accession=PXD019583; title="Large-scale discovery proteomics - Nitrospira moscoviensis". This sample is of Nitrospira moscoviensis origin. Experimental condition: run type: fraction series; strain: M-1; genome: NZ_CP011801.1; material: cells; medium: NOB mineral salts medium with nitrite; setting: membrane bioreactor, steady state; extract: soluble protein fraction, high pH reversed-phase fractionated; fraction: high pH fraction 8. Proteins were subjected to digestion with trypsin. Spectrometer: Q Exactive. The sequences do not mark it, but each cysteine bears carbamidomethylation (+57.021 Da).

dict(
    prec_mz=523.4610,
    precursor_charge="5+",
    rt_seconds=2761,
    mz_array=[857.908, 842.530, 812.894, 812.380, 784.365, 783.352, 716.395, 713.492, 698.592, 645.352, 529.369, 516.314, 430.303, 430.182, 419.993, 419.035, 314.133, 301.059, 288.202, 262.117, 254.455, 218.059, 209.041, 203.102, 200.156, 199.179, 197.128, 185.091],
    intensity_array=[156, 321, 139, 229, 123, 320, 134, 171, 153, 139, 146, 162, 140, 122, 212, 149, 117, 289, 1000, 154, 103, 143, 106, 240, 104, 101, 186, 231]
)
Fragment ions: 218.059 -> b2; 288.202 -> y2; 516.314 -> y4; 645.352 -> y5; 716.395 -> y6; 812.380 -> b14-18(2+)
Interpretation: CGIEIEKHHHEVATAGQAEIDIR
Conf.: possible
Observed mass: 2612.269 Da